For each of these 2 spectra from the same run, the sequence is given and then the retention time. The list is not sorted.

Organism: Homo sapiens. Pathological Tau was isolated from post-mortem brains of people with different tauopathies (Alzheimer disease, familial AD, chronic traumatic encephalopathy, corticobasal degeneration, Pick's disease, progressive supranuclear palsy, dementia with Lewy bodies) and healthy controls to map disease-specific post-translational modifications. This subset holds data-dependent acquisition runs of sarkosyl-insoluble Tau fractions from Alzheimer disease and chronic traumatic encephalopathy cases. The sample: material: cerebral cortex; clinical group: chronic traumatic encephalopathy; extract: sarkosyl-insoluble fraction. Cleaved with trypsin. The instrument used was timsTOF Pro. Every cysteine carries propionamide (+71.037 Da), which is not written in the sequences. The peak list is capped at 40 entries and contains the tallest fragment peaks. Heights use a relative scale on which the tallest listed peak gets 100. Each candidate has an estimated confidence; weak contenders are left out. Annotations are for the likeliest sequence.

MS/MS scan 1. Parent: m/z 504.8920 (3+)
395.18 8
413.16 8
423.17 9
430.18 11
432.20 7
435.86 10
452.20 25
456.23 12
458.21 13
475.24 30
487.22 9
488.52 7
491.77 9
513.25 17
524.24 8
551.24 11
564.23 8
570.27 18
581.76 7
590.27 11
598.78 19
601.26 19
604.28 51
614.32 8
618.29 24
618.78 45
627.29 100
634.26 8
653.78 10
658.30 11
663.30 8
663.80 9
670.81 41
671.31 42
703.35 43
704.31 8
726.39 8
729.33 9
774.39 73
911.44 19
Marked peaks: 475.24: y3 | 604.28: y4 | 703.35: y5 | 774.39: y6 | 911.44: y7 | 456.23: y7^2+ | 513.25: y8^2+ | 570.27: y9^2+ | 598.78: y10^2+ | 627.29: y11^2+ | 670.81: y12^2+ | 458.21: y3-17 | 590.27: y10-17^2+ | 618.29: y11-18^2+ | 618.78: y11-17^2+ | 671.31: y12^2+ M+1
Suggested sequence: DGSGGNNHAVEHYR
Assignment confidence: very strong, 99%
Alternatives: n/a
Recorded at 21.0 min

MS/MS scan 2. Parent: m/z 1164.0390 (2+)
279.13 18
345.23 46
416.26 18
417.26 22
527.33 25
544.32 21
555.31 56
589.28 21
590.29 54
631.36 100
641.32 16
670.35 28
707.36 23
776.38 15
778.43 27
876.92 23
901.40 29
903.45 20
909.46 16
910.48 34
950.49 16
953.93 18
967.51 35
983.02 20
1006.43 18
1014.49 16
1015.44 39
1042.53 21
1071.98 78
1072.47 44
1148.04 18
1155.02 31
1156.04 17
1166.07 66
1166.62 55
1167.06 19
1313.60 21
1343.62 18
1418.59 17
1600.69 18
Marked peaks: 345.23: y3 | 416.26: y4 | 544.32: y5 | 631.36: y6 | 778.43: y7 | 909.46: y8 | 1313.60: y12 | 1600.69: y14 | 1015.44: y18^2+ | 1071.98: y19^2+ | 555.31: b5 | 670.35: b6 | 901.40: b8 | 1014.49: b9 | 1418.59: b13 | 1006.43: y18-18^2+ | 1155.02: precursor-18^2+
Suggested sequence: AILQEN[Deamidated]GCLSDSDMFSQAGLR
Assignment confidence: very strong, 98%
Alternatives: n/a
Recorded at 78.0 min